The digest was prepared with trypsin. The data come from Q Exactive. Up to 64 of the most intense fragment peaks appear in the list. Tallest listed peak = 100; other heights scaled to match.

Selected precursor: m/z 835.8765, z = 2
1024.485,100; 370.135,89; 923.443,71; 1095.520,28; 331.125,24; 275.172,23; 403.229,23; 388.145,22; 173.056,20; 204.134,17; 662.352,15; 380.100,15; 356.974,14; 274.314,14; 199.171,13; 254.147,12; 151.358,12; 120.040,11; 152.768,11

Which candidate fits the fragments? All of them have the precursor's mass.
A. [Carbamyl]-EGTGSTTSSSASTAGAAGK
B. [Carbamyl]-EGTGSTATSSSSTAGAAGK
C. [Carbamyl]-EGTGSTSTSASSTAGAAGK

B fits best. The b and y ions that match come to 8 for A, 10 for B and 8 for C.

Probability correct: 90%
Assignments: b1 = 173.056 | y2 = 204.134 | y3 = 275.172 | b3 = 331.125 | b4-H2O = 370.135 | b4 = 388.145 | y5 = 403.229 | y8 = 662.352 | y11 = 923.443 | y12 = 1024.485 | y13 = 1095.520